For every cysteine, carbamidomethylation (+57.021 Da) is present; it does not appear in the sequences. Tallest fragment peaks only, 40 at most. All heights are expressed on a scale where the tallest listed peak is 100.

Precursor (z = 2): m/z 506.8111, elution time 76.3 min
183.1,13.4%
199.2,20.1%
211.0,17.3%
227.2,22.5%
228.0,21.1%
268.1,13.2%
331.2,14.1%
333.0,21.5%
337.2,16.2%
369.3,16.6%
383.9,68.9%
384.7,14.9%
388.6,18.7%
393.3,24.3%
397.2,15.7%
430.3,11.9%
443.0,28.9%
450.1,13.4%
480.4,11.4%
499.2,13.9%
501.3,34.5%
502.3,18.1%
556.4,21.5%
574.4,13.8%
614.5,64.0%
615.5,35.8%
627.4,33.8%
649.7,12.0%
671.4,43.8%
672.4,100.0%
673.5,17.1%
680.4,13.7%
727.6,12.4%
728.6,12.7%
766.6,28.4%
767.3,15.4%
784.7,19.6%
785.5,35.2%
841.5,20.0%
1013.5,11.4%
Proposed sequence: GNNLIAVLAK
Match probability: 90%
Alternative assignments: none found
PTMs: none | Monoisotopic mass: 1011.6077 Da | Precursor error: -0.0 ppm | Share of listed intensity explained: 18% | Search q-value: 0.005 | Protein: Nucleoporin NUP188 (NUP188, Q5SRE5) | Protein positions: 848-857 | Organism: Homo sapiens | Neutral mass: 1011.608 Da | Order not shown by the fragments: G1-N2, L8-K10
Fragment ions:
614.5: y6
501.3: y5
841.5: y8
331.2: y3
268.1: b3-18
727.6: y7
430.3: y4

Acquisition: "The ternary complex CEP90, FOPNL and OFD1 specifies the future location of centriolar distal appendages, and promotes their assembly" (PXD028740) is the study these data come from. Taxonomy: Homo sapiens. Recorded for this sample: strain: HEK293 Flp-In T-REx; material: centrosome-nucleus complexes; extract: streptavidin pull-down (BioID). Proteolysis was carried out with trypsin. Tandem mass spectra were obtained on Orbitrap Fusion by means of CID fragmentation. The fragment scans are low resolution (about ±0.5 m/z).